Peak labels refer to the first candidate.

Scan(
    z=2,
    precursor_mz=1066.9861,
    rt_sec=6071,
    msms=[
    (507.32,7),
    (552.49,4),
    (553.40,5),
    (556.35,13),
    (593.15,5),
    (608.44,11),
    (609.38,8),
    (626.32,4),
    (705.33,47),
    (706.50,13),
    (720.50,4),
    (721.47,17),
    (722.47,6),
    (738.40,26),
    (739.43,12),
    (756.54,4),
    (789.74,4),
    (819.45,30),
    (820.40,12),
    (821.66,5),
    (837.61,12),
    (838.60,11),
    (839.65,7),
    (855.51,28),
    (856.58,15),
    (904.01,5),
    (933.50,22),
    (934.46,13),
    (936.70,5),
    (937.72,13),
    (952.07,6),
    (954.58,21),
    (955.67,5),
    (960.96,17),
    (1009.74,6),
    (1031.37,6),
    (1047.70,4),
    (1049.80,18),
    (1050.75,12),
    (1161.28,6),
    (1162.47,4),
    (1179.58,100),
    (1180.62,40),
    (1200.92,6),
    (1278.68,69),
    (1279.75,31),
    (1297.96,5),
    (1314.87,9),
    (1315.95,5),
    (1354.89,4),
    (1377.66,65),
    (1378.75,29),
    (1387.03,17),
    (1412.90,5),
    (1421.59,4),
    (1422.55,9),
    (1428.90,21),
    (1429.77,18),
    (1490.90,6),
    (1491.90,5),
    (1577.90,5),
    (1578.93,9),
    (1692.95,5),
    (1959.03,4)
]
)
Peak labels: 507.32 = y4, 608.44 = y5, 705.33 = y6, 819.45 = y7, 933.50 = y8, 1179.58 = y10, 1278.68 = y11, 1377.66 = y12, 1490.90 = y13, 1577.90 = y14, 1692.95 = y15, 904.01 = y16²⁺, 556.35 = b5, 756.54 = b7, 855.51 = b8, 954.58 = b9, 1314.87 = b12, 1428.90 = b13, 1959.03 = b18, 626.32 = b6-NH3, 738.40 = b7-H2O, 837.61 = b8-H2O, 936.70 = b9-H2O, 937.72 = b9-NH3, 706.50 = y6 M+1, 820.40 = y7 M+1, 856.58 = b8 M+1, 934.46 = y8 M+1, 955.67 = b9 M+1, 1180.62 = y10 M+1, 1279.75 = y11 M+1, 1315.95 = b12 M+1, 1378.75 = y12 M+1, 1429.77 = b13 M+1, 1491.90 = y13 M+1
Suggested sequence: (cam)-GVLNDSIVVDMNNPTC(cam)GDR (confidence 50%)
Neutral mass: 2131.958 Da

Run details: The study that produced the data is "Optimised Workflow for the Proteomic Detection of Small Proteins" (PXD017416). Species sampled: Bacillus subtilis subsp. subtilis str. 168. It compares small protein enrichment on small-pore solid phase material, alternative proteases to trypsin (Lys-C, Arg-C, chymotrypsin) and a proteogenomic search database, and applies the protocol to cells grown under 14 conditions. Recorded for this sample: strain: 168 trp+; material: cells; extract: trypsin digest; method: LTQ Orbitrap Elite, CID. Digestion was done with trypsin. For these spectra the fragmentation method was CID. Fragment masses are of low resolution, good to about 0.5 m/z.